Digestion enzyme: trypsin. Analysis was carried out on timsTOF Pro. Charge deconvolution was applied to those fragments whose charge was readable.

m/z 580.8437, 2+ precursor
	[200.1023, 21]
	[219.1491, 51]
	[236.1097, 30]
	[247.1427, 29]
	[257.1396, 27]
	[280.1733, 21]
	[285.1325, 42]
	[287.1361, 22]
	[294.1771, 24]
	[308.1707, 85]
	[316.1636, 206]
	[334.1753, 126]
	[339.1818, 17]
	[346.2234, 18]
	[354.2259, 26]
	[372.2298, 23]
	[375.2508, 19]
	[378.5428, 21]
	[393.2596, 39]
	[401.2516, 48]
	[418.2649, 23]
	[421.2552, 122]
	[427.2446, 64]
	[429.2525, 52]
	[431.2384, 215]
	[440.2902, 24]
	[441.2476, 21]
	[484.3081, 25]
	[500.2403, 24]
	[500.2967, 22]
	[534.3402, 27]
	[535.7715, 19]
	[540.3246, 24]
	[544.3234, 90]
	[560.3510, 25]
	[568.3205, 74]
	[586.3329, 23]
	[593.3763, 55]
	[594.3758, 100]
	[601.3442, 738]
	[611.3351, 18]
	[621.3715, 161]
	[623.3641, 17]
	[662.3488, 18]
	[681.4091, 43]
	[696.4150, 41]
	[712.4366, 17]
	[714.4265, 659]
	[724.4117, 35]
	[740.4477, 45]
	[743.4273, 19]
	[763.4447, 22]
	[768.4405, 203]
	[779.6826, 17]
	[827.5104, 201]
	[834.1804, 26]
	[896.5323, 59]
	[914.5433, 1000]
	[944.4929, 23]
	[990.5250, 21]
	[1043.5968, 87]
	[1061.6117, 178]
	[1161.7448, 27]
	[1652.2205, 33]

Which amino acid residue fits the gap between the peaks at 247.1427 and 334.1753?
A difference of 87.0326 is observed; it matches serine (S), residue mass 87.0320.

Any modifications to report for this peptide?
No, none.

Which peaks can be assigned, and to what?
y_2 294.1771, y_3 431.2384, y_4 544.3234, y_5 601.3442, y_6 714.4265, y_7 827.5104, y_8 914.5433, y_9 1061.6117, b_2 247.1427, b_3 334.1753, y_8-H2O 896.5323, y_9-H2O 1043.5968, b_3-H2O 316.1636, b_4-H2O 429.2525, b_7-H2O 712.4366, a_2 219.1491, internal-HF-CO 257.1396, internal-HF 285.1325, internal-GLH 308.1707, internal-IGLH 421.2552

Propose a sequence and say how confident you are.
VFSLIGLHFK
Est. probability: 0.99
Also possible: none in contention

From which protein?
Protein mago nashi homolog 2 (Magohb, Q9CQL1), residues 133 to 142; number of other genes with the same peptide: 1.

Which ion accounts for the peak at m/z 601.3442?
m/z 601.3442, ion y_5, the last 5 residues (GLHFK), charge 1+.